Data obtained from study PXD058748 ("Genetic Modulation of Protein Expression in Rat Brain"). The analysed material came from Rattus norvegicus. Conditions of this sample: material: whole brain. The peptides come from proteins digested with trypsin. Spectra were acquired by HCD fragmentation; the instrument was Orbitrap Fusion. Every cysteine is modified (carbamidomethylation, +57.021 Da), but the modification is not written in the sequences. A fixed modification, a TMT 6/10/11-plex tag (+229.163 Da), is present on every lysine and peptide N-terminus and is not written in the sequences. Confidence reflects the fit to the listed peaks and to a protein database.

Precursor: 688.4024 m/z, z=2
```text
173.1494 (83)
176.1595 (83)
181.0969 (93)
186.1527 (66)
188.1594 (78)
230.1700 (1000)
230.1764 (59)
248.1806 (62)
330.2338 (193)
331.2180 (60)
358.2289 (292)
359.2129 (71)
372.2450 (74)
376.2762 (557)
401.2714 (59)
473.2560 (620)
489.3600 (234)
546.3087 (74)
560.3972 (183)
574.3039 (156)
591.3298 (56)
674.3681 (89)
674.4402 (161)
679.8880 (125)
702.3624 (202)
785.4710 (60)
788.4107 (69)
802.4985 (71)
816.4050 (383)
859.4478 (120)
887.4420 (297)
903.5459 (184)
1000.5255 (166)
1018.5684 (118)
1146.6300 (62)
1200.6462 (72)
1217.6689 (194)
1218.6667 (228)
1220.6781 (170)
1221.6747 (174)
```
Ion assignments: 376.2762 y1 +K | 489.3600 y2 +L | 560.3972 y3 +A | 674.4402 y4 +N | 802.4985 y5 +Q | 903.5459 y6 +T | 1018.5684 y7 +D | 358.2289 b1 +Q | 473.2560 b2 +D | 574.3039 b3 +T | 702.3624 b4 +Q | 816.4050 b5 +N | 887.4420 b6 +A | 1000.5255 b7 +L | 785.4710 y5-17 | 330.2338 a1 | 546.3087 a3 | 674.3681 a4 | 788.4107 a5 | 859.4478 a6 | 679.8880 precursor-17^2 | 230.1700 intact tag
Proposed sequence: QDTQNALK [99%]
PTMs: only the fixed ones
Chemical formula: C53[13C]8H104N14[15N]2O19
Intensity explained: 75%
Bonds covered: 7 of 7
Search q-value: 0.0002